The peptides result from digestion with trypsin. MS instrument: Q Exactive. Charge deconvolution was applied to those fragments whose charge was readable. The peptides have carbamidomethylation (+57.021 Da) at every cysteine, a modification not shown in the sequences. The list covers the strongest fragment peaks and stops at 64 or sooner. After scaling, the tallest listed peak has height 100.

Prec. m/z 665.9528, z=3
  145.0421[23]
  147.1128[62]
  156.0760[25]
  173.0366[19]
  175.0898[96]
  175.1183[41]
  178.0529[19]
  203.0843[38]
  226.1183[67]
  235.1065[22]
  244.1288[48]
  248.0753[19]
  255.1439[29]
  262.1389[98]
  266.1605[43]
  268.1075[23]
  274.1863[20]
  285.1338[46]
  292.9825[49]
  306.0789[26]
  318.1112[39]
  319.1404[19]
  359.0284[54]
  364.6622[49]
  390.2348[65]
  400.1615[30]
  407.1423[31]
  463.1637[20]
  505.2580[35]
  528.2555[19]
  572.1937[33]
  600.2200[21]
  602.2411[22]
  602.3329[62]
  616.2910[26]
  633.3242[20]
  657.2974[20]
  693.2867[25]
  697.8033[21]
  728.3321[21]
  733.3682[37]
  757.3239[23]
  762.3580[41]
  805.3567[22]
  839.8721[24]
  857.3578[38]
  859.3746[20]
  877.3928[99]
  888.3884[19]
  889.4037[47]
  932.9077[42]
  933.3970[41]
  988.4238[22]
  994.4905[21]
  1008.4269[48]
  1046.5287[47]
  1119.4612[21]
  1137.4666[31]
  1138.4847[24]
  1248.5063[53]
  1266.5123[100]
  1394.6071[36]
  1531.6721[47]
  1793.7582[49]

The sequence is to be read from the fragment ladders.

The neutral mass of the precursor (m/z 665.9528, 3+) is 1994.837 Da.

y ions read from the C-terminal end; the starting point is water plus a proton (19.018):
y1 147.1128: +128.0950 = K
y2 262.1389: +115.0261 = D
y3 390.2348: +128.0959 = K
y4 505.2580: +115.0232 = D
y5 633.3242: +128.0662 = Q
y6 762.3580: +129.0338 = E
y7 877.3928: +115.0348 = D
y8 1008.4269: +131.0341 = M
y9 1137.4666: +129.0397 = E
y10 1266.5123: +129.0457 = E
y11 1394.6071: +128.0948 = K
y12 1531.6721: +137.0650 = H
y14 1793.7582: +262.0861 = perhaps D + F, or M + M (order unknown)
Interval from the last y ion to the full peptide (MH+): 202.09 = perhaps A + M, or T + T (order unknown)

The b-ion series, read from the N-terminus, with a start of 1.007 (one proton):
b2 203.0843: +202.0770 = perhaps A + M, or D + S, or T + T (order unknown)
b3 318.1112: +115.0269 = D
b5 602.2411: +284.1299 = perhaps F + H (order unknown)
b7 859.3746: +257.1335 = perhaps A + W, or E + K, or R + T (order unknown)
b8 988.4238: +129.0492 = E
b9 1119.4612: +131.0374 = M

b 318.1112 plus y 1531.6721 differs from the neutral mass plus two protons by 147.07 = F

These singly charged ions give only part of the sequence: [gap 202.0770]DFHKEEMDEQDKDK.

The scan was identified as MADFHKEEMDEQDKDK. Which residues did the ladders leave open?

202.0770 Da is MA, whose residues add up to 202.078.
Whole peptide: calculated 1994.835 Da, measured 1994.837.

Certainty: 99%
Fragment matches: 147.1128 -> y1, 175.0898 -> a2, 203.0843 -> b2, 244.1288 -> y2-H2O, 262.1389 -> y2, 266.1605 -> HK internal, 285.1338 -> FH internal, 318.1112 -> b3, 390.2348 -> y3, 400.1615 -> DFH internal, 505.2580 -> y4, 528.2555 -> DFHK internal, 602.2411 -> b5, 616.2910 -> y5-NH3, 633.3242 -> y5, 697.8033 -> y11^2, 757.3239 -> y12-H2O^2, 762.3580 -> y6, 839.8721 -> y13^2, 859.3746 -> b7, 877.3928 -> y7, 888.3884 -> y14-H2O^2, 932.9077 -> y15^2, 988.4238 -> b8, 1008.4269 -> y8, 1119.4612 -> b9, 1137.4666 -> y9, 1248.5063 -> y10-H2O, 1266.5123 -> y10, 1394.6071 -> y11, 1531.6721 -> y12, 1793.7582 -> y14